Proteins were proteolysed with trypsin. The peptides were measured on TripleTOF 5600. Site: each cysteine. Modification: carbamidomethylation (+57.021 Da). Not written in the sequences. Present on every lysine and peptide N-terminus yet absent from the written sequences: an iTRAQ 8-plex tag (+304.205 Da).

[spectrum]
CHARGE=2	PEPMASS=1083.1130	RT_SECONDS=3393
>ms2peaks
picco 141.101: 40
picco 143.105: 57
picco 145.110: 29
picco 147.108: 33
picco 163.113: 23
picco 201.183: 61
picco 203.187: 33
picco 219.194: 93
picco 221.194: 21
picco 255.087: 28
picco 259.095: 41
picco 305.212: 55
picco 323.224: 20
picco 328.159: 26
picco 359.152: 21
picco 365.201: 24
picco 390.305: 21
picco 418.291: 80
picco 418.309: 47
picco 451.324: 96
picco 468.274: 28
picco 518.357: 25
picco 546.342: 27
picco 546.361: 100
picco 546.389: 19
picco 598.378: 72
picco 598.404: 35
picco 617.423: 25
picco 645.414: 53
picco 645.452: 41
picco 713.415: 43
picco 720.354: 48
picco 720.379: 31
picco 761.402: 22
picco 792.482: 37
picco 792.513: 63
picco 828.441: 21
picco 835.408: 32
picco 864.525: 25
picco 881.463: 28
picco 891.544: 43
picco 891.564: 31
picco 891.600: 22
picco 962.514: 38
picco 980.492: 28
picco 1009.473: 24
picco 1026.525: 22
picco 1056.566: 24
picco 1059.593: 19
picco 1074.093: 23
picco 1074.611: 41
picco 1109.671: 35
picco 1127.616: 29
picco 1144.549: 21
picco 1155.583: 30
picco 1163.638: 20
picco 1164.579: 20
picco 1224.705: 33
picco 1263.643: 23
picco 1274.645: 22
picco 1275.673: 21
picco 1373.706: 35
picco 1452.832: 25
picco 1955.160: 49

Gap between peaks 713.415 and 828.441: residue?
The gap is 115.026, which matches aspartate (D), residue mass 115.027.

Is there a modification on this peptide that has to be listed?
No modifications to list.

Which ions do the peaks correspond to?
305.212 is tag ion | 390.305 is a(1) | 418.291 is b(1) | 451.324 is y(1) | 518.357 is a(2) | 546.361 is b(2) | 598.378 is y(2) | 617.423 is a(3) | 645.414 is b(3) | 713.415 is y(3) | 792.482 is b(4) | 828.441 is y(4) | 891.564 is b(5) | 1056.566 is y(6) | 1074.093 is prec-H2O²⁺ | 1074.611 is prec-NH3²⁺ | 1109.671 is b(7) | 1224.705 is b(8) | 1274.645 is y(8) | 1373.706 is y(9) | 1452.832 is b(10)

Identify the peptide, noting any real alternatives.
1) LQVFVFADIDDFK (0.99)

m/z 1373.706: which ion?
At m/z 1373.706: y(9), corresponding to the last 9 residues (VFADIDDFK), charge 1+.

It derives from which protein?
protein disulfide-isomerase (Ahy_A07g037335, A0A444Y916), residues 315 to 327.

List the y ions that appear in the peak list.
y1, y2, y3, y4, y6, y8 and y9.

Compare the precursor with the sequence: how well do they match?
From the calculated m/z, 1083.1088, an error of +3.9 ppm follows.